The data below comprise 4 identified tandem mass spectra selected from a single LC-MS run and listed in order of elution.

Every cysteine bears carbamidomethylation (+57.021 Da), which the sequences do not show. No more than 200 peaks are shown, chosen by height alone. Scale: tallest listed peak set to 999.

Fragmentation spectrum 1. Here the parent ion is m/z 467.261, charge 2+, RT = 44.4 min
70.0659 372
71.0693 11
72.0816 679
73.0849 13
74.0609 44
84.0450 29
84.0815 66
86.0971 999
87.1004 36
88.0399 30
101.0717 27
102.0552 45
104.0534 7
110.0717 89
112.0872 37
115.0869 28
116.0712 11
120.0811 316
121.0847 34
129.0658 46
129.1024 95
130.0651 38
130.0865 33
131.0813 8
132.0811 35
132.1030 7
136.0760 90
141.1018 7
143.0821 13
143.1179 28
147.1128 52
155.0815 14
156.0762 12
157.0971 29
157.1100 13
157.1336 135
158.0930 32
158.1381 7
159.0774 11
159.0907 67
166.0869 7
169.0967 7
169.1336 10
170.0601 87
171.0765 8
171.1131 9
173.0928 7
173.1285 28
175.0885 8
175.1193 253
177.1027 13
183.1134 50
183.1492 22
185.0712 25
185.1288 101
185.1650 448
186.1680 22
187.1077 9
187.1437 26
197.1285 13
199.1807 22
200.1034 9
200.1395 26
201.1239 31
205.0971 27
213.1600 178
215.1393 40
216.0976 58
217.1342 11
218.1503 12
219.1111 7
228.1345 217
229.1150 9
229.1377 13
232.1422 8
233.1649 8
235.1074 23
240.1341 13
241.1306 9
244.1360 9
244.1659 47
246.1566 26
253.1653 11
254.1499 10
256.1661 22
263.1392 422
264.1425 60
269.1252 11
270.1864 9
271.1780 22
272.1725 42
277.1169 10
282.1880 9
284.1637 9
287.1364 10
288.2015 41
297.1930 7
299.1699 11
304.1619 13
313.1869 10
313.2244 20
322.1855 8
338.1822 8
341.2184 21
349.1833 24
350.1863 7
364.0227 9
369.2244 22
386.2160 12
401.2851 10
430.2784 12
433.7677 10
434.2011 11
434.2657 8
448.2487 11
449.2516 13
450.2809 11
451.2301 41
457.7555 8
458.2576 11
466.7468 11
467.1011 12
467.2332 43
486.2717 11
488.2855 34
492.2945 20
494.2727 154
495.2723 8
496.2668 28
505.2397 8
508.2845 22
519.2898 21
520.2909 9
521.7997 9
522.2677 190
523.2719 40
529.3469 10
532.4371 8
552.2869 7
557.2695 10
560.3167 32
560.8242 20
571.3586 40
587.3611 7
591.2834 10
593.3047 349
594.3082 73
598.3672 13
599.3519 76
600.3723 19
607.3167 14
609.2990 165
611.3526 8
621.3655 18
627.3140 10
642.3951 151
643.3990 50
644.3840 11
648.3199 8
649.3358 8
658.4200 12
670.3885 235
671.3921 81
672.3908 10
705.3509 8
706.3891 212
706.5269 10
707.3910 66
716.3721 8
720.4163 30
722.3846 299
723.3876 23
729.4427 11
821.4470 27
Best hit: AGVLAAFER
Chance of being right: 99%
Elemental formula: C42H68N12O12
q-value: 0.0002
Order not fixed by the main ion series: A1-G2
Annotation:
- y1, 175.1193
- y2, 304.1619
- y3, 451.2301
- y4, 522.2677
- y5, 593.3047
- y6, 706.3891
- b2, 129.0658
- b3, 228.1345
- b4, 341.2184
- y1-H2O, 157.1100
- y1-NH3, 158.0930
- y2-NH3, 287.1364
- y3-NH3, 434.2011
- y4-NH3, 505.2397
- a2, 101.0717
- a3, 200.1395
- a4, 313.2244
- precursor-H2O++, 458.2576
- int AA-CO, 115.0869
- int GV-CO, 129.1024
- int AA, 143.0821
- int GV, 157.0971
- int LA-CO, 157.1336
- int LA, 185.1288
- int VL-CO, 185.1650
- int VL, 213.1600
- int AF, 219.1111
- int LAA, 256.1661
- int FE, 277.1169
- Imm-V, 72.0816
- Imm-E-H2O, 84.0450
- Imm-L/I, 86.0971
- Imm-E, 102.0552
- Imm-R-NH3, 112.0872
- Imm-F, 120.0811
- Imm-V isotope, 73.0849
- Imm-L/I isotope, 87.1004
- Imm-F isotope, 121.0847
- int LA-CO isotope, 158.1381
- int VL-CO isotope, 186.1680
- b3 isotope, 229.1377
- y4 isotope, 523.2719
- y5 isotope, 594.3082
- y6 isotope, 707.3910

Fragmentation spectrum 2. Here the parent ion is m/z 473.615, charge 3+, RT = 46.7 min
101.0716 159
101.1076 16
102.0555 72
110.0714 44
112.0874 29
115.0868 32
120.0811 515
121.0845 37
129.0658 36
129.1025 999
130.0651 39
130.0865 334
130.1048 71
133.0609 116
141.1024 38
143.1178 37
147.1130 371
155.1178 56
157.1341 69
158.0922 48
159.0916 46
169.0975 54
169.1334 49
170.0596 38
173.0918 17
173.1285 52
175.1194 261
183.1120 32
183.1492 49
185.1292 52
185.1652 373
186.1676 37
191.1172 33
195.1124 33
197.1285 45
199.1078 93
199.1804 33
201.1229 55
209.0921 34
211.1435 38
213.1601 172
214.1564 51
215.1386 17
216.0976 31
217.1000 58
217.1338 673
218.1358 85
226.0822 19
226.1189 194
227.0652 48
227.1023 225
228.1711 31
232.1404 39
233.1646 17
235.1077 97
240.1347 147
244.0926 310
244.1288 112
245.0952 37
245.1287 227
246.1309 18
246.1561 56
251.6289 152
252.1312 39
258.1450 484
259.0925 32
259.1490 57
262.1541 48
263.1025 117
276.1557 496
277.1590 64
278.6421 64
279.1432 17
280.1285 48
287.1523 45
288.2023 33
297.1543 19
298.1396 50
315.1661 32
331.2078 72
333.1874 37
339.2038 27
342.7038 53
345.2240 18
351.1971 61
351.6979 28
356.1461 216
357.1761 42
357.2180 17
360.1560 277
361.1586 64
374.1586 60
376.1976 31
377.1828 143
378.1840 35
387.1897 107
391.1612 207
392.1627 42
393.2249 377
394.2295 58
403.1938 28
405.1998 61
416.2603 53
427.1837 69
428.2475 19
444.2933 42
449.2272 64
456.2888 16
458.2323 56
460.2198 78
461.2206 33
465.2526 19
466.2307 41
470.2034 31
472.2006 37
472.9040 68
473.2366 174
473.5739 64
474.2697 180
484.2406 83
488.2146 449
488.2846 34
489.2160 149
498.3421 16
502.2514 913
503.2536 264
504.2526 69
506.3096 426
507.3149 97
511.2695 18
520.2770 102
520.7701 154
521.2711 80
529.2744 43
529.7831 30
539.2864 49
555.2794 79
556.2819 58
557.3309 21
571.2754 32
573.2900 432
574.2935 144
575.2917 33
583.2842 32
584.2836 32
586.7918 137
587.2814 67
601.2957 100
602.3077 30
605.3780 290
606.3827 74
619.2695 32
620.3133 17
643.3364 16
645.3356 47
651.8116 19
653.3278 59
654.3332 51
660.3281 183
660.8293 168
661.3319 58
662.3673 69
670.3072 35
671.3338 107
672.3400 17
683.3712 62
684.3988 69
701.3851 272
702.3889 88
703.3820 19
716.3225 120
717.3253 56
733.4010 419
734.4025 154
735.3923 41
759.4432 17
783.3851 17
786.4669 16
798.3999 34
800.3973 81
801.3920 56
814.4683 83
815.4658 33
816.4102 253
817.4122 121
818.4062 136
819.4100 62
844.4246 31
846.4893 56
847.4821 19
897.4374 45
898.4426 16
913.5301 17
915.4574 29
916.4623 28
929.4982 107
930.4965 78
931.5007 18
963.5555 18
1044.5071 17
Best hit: IDKVTSGIVLFAR
Chance of being right: 99%
Elemental formula: C65H111N17O18
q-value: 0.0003
Order not fixed by the main ion series: I1-K3, S6-G7
Annotation:
- y1, 175.1194
- y2, 246.1561
- y3, 393.2249
- y4, 506.3096
- y5, 605.3780
- y9, 963.5555
- b3, 357.2180
- b5, 557.3309
- b7, 701.3851
- b7++, 351.1971
- b8, 814.4683
- b9, 913.5301
- y1-NH3, 158.0922
- y3-NH3, 376.1976
- b3-H2O, 339.2038
- b7-H2O, 683.3712
- a2, 201.1229
- Imm-K, 101.1076
- Imm-R-NH3, 112.0874
- Imm-F, 120.0811
- Imm-F isotope, 121.0845
- b7++ isotope, 351.6979
- y3 isotope, 394.2295
- y4 isotope, 507.3149
- y5 isotope, 606.3827
- b7 isotope, 702.3889
- b8 isotope, 815.4658

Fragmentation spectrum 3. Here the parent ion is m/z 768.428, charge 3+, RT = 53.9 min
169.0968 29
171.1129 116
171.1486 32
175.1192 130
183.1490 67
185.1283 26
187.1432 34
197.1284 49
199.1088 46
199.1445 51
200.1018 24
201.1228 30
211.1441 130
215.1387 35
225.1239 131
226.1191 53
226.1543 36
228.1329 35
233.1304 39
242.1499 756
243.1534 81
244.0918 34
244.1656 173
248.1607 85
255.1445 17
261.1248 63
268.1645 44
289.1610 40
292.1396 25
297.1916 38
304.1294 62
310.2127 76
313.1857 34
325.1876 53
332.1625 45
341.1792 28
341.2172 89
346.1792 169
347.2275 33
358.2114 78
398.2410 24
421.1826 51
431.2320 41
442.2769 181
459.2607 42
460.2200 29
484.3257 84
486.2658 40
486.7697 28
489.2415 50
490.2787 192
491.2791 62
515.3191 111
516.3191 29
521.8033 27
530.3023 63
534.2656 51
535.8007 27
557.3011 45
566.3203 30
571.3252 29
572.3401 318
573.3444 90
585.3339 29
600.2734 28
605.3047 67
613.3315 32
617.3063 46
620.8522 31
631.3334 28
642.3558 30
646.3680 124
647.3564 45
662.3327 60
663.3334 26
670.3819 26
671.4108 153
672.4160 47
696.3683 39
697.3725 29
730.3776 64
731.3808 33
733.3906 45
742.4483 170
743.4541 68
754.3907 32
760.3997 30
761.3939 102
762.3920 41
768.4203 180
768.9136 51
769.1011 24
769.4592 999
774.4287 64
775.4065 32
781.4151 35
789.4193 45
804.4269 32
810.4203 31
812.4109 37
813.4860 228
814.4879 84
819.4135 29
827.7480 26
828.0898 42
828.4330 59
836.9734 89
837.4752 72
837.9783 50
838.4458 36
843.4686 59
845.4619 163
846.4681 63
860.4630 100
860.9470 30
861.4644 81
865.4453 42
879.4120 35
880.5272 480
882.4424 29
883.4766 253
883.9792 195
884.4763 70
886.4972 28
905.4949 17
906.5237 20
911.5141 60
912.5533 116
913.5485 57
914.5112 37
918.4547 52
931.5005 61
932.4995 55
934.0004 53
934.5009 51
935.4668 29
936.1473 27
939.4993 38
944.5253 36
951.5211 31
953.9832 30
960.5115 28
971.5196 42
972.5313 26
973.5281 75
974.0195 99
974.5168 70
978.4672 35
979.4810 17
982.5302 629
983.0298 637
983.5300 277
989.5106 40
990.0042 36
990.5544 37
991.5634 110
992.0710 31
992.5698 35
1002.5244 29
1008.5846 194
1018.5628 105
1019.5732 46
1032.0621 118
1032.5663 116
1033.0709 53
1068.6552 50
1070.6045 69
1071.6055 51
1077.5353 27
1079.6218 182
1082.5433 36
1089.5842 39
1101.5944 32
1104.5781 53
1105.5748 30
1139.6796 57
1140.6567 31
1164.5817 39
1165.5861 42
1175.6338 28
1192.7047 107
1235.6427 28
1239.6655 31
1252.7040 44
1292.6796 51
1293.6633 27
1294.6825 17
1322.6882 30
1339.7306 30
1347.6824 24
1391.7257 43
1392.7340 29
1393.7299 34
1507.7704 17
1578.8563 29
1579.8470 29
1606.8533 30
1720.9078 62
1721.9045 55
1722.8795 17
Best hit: GTYPLVPGHEIAGVVAAVGPAVTK
Chance of being right: 99%
Elemental formula: C106H171N27O30
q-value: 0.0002
Order not fixed by the main ion series: G1-Y3, P4-L5, P7-I11, P20-A21, T23-K24
Annotation:
- y2, 248.1607
- y3, 347.2275
- y5, 515.3191
- y6, 572.3401
- y7, 671.4108
- y8, 742.4483
- y9, 813.4860
- y10, 912.5533
- y12, 1068.6552
- y13, 1139.6796
- y18++, 836.9734
- y19++, 886.4972
- y21++, 991.5634
- b12, 1235.6427
- b13, 1292.6796
- b14, 1391.7257
- b14++, 696.3683
- b16++, 781.4151
- y4-NH3++, 201.1228
- y9-H2O++, 398.2410
- b3-H2O, 304.1294
- b6-H2O, 613.3315
- y5 isotope, 516.3191
- y6 isotope, 573.3444
- y7 isotope, 672.4160
- y8 isotope, 743.4541
- y9 isotope, 814.4879
- y18++ isotope, 837.4752
- y18++ 2nd isotope, 837.9783
- y10 isotope, 913.5485
- y21++ isotope, 992.0710
- y21++ 2nd isotope, 992.5698
- b14 isotope, 1392.7340
- b14 2nd isotope, 1393.7299
Likely also present: LAQTSTQIIDQCVAQGVPFAR/3 at m/z 768.40, with y1 175.1192, b2 185.1283, b3 313.1857, y4 490.2787, y6 646.3680, b7 730.3776, y7 774.4287, y8 845.4619

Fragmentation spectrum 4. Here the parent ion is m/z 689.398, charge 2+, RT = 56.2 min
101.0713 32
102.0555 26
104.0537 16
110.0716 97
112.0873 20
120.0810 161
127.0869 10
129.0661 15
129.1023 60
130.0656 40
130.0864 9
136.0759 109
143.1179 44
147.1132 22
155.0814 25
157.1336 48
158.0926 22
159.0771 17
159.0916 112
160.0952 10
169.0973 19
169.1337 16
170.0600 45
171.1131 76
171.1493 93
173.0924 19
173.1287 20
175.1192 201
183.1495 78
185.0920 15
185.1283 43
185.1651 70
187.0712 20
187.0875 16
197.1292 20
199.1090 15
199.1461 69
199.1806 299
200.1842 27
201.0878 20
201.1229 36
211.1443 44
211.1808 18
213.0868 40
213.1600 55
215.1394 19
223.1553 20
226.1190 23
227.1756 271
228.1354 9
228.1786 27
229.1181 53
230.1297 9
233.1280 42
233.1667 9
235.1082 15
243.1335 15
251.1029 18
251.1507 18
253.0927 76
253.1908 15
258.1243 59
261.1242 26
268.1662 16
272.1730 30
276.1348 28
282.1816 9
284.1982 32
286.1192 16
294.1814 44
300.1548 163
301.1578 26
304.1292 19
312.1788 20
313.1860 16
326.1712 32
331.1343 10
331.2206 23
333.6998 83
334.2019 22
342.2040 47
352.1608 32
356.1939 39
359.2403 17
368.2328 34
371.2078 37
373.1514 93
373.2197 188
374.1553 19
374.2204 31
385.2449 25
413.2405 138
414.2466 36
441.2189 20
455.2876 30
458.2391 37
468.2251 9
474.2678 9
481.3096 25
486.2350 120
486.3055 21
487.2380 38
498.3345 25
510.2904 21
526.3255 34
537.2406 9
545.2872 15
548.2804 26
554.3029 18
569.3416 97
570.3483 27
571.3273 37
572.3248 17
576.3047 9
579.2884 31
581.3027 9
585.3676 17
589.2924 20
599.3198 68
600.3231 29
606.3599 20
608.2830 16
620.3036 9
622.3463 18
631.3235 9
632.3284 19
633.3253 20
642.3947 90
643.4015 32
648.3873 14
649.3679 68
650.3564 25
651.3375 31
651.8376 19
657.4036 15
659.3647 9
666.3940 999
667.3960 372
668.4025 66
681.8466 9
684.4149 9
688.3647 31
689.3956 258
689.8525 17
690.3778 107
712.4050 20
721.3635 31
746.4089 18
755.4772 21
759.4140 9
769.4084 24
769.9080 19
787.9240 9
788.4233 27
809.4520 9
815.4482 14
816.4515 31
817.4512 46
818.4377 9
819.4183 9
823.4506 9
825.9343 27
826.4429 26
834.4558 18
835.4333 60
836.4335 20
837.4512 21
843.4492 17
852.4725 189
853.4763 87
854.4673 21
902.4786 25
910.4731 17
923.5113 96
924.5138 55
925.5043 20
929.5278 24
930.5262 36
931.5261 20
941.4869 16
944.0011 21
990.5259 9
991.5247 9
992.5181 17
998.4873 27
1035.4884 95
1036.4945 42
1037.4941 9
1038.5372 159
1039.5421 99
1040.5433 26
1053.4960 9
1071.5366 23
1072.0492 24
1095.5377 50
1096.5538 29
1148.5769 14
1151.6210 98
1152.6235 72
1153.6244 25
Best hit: LLIDAWPPVPTR
Chance of being right: 99%
Elemental formula: C66H104N16O16
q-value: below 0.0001
Order not fixed by the main ion series: P8-V9, P10-T11
Annotation:
- y1, 175.1192
- y3, 373.2197
- y5, 569.3416
- y6, 666.3940
- y6++, 333.6998
- y7, 852.4725
- y8, 923.5113
- y9, 1038.5372
- y10, 1151.6210
- b2, 227.1756
- b4, 455.2876
- b5, 526.3255
- b6, 712.4050
- b7, 809.4520
- y1-NH3, 158.0926
- y3-NH3, 356.1939
- y6-H2O, 648.3873
- y6-NH3, 649.3679
- y7-H2O, 834.4558
- a2, 199.1806
- precursor++, 689.3956
- int DA-CO, 159.0771
- int PV-CO, 169.1337
- int PT-CO, 171.1131
- int DA, 187.0712
- int PV, 197.1292
- int PT, 199.1090
- int ID-CO, 201.1229
- int ID, 229.1181
- int AW-CO, 230.1297
- int AW, 258.1243
- int PPV, 294.1814
- int IDA, 300.1548
- int LID, 342.2040
- int DAW, 373.1514
- int LIDA, 413.2405
- int IDAW, 486.2350
- Imm-R-NH3, 112.0873
- Imm-W, 159.0916
- Imm-W isotope, 160.0952
- a2 isotope, 200.1842
- b2 isotope, 228.1786
- int IDA isotope, 301.1578
- y6++ isotope, 334.2019
- int DAW isotope, 374.1553
- y3 isotope, 374.2204
- int LIDA isotope, 414.2466
- int IDAW isotope, 487.2380
- y5 isotope, 570.3483
- y6 isotope, 667.3960
- y6 2nd isotope, 668.4025
- y7 isotope, 853.4763
- y8 isotope, 924.5138
- y9 isotope, 1039.5421
- y9 2nd isotope, 1040.5433
- y10 isotope, 1152.6235
- y10 2nd isotope, 1153.6244

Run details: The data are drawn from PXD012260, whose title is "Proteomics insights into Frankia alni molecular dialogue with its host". Organism of origin: Frankia alni ACN14a. Sample details: strain: ACN14a. Proteins were subjected to digestion with trypsin. Data acquired on Q Exactive.